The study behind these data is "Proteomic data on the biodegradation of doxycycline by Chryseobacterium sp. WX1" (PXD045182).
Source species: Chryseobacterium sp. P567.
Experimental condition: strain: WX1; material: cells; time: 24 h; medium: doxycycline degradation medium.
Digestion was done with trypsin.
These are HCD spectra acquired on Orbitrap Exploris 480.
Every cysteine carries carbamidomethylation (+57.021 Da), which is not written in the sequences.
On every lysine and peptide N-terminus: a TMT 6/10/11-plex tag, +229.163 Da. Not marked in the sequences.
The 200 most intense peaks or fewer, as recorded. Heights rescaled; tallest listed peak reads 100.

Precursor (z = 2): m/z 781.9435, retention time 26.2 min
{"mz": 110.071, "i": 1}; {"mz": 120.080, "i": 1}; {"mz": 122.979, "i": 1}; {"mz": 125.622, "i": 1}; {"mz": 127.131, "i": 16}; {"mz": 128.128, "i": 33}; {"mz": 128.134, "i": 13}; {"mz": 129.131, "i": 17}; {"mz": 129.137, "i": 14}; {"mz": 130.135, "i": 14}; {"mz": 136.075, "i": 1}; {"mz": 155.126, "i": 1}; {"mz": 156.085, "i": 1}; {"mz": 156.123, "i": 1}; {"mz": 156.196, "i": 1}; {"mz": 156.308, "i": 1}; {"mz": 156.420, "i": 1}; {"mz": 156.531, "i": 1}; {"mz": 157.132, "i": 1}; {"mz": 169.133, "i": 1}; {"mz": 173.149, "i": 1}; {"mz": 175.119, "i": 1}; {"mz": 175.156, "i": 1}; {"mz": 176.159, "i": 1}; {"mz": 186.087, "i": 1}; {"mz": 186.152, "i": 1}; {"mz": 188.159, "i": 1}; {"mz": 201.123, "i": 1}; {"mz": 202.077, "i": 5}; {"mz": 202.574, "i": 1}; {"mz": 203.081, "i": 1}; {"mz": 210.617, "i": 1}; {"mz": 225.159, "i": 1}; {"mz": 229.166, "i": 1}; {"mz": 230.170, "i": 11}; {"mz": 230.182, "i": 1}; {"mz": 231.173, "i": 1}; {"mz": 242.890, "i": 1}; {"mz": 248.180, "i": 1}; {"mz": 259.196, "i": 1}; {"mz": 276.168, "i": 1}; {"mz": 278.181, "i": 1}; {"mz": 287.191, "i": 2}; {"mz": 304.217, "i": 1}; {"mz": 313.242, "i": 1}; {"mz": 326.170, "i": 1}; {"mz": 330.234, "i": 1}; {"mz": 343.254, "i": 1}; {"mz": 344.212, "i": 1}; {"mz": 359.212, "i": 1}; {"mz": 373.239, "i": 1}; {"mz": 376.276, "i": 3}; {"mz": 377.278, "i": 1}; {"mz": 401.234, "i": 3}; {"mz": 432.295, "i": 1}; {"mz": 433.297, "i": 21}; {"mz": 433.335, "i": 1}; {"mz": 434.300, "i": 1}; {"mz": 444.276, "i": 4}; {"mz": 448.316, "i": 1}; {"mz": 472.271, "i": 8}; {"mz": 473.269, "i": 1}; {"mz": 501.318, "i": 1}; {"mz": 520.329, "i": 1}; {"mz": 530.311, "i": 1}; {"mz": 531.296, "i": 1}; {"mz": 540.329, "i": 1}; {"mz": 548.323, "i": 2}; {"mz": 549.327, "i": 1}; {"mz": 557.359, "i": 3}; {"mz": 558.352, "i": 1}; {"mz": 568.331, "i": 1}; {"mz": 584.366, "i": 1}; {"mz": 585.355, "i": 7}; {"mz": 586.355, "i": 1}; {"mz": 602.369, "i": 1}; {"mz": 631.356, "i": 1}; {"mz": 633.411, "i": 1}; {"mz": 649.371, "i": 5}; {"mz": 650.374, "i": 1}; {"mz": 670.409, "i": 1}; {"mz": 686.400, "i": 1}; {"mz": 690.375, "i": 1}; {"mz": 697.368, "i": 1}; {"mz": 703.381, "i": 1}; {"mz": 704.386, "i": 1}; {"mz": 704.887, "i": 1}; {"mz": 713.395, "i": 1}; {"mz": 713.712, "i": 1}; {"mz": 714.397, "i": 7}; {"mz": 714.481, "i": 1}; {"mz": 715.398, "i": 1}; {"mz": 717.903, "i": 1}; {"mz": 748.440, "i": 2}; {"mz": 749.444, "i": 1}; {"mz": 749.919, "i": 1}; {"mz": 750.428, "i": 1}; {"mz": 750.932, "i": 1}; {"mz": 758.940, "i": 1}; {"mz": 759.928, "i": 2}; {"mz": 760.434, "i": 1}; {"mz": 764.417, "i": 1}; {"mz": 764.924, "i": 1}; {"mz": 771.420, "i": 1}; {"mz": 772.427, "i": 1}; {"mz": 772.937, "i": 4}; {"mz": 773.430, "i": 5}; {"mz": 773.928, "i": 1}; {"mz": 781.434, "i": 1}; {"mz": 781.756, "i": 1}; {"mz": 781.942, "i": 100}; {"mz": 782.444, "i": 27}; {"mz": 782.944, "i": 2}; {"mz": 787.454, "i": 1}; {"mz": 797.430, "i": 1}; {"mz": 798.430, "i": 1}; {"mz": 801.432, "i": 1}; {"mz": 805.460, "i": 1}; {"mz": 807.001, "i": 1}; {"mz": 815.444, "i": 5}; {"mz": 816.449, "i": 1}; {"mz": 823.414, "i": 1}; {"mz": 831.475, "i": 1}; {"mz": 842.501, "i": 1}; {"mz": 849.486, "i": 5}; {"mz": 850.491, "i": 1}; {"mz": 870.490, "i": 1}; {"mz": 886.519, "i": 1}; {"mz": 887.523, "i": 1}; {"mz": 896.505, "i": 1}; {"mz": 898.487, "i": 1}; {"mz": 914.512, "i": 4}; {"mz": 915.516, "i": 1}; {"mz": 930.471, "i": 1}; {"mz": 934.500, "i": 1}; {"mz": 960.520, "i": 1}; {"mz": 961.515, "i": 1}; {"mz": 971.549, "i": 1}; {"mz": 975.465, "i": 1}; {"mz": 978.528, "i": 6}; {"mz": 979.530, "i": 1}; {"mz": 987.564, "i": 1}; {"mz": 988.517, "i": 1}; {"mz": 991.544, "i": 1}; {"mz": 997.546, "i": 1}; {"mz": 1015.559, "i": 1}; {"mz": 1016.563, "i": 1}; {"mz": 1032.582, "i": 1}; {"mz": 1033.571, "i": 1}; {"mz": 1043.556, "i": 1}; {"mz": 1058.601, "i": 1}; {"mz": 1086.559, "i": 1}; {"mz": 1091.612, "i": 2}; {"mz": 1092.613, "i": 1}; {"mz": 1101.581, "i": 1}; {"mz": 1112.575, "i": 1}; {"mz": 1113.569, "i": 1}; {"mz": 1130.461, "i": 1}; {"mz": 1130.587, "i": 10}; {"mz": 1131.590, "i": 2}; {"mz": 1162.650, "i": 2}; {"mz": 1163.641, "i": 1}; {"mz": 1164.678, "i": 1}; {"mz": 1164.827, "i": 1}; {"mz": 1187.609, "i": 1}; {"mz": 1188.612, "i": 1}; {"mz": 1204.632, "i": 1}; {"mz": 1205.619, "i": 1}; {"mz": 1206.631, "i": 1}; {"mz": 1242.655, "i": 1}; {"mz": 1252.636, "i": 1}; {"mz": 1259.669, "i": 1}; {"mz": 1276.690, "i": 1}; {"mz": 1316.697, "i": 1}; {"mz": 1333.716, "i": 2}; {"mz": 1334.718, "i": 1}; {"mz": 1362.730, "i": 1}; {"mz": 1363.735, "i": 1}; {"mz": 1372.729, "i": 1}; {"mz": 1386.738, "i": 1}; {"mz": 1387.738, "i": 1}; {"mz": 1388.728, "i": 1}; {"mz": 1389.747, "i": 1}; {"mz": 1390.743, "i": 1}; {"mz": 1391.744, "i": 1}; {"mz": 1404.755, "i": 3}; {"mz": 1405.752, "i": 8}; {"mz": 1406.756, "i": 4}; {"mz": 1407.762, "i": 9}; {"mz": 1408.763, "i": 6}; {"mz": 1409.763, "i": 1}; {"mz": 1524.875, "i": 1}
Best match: NQIESEISGK
ID confidence: confident
Other contenders: nothing close
Formula: C61[13C]8H117N15[15N]2O23 | Monoisotopic mass: 1561.8717 Da | Precursor error: +0.5 ppm | Explained intensity: 76% | Backbone bonds with an ion: 9 of 9 | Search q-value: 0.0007
Fragment ions: [(376.276, "y1"), (433.297, "y2"), (520.329, "y3"), (633.411, "y4"), (849.486, "y6"), (978.528, "y7"), (1091.612, "y8"), (344.212, "b1"), (472.271, "b2"), (585.355, "b3"), (714.397, "b4"), (801.432, "b5"), (930.471, "b6"), (1043.556, "b7"), (1130.587, "b8"), (1187.609, "b9"), (831.475, "y6-H2O"), (960.520, "y7-H2O"), (568.331, "b3-NH3"), (697.368, "b4-NH3"), (1112.575, "b8-H2O"), (444.276, "a2"), (557.359, "a3"), (686.400, "a4"), (1015.559, "a7"), (772.937, "prec-H2O++"), (773.430, "prec-NH3++"), (781.942, "prec++"), (201.123, "IS internal"), (230.170, "tag ion"), (127.131, "tag reporter"), (128.128, "tag reporter"), (128.134, "tag reporter"), (129.131, "tag reporter"), (129.137, "tag reporter"), (130.135, "tag reporter"), (231.173, "tag ion M+1"), (377.278, "y1 M+1"), (434.300, "y2 M+1"), (586.355, "b3 M+1"), (715.398, "b4 M+1"), (773.928, "prec-NH3++ M+1"), (782.444, "prec++ M+1"), (782.944, "prec++ M+2"), (850.491, "y6 M+1"), (961.515, "y7-H2O M+1"), (979.530, "y7 M+1"), (1016.563, "a7 M+1"), (1092.613, "y8 M+1"), (1113.569, "b8-H2O M+1"), (1131.590, "b8 M+1"), (1188.612, "b9 M+1")]